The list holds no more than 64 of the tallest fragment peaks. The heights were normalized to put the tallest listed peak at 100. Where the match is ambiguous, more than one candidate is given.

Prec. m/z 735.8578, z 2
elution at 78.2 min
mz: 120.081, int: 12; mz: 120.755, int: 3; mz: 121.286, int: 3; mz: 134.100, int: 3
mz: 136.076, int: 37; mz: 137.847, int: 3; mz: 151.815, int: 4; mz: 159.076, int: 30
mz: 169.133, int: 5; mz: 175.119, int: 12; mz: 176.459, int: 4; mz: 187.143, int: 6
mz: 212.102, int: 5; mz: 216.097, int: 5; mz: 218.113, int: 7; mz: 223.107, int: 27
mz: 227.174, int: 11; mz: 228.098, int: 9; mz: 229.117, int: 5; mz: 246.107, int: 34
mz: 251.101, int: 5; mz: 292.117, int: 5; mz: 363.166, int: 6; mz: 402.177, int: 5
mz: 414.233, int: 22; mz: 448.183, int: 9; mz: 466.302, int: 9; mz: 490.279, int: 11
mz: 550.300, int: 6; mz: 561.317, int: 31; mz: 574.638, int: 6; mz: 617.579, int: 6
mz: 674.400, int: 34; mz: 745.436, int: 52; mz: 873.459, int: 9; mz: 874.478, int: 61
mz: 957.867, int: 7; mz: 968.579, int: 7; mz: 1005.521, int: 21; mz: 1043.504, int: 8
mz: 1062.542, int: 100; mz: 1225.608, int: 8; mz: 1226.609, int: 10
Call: TGSYGMEALAMAIR
How sure: 0.99
PTMs: none; Molecular formula: C62H103N17O20S2; Theoretical neutral mass: 1469.7007 Da; Error: +0.3 ppm; Share of listed intensity explained: 75%; Bond coverage: 10 of 13; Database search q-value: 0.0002; Source protein: FMN-binding glutamate synthase family protein (THSYN_04270, A0A2K8U3U2); Protein positions: 313-326
Assignments: y10 at 1062.542, y8 at 874.478, y7 at 745.436, Y immonium at 136.076, b3 at 246.107, y6 at 674.400, y5 at 561.317, b2 at 159.076, int(SY-CO) at 223.107, y9 at 1005.521, y1 at 175.119, y4 at 490.279, y11+i at 1226.609, b3-H2O at 228.098, b5-H2O at 448.183, y11 at 1225.608, a3 at 218.113, int(SY) at 251.101

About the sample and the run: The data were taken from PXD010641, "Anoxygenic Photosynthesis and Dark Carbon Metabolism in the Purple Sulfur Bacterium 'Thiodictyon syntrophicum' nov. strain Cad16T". Biological source: Candidatus Thiodictyon syntrophicum str. Cad16. Purple sulfur bacterium str. Cad16T cultures were incubated in dialysis bags in the Lake Cadagno chemocline for three months. Samples were taken during day (light) and night (dark) to compare the proteome by label-free quantitative proteomics. Sample details: strain: Cad16T; genome: GCA_002813775.1; material: cells from in situ dialysis bag culture; medium: autotrophic Pfennig's medium II; setting: Lake Cadagno chemocline, in situ. The sample was digested using trypsin. MS2 spectra: HCD, acquired on Q Exactive.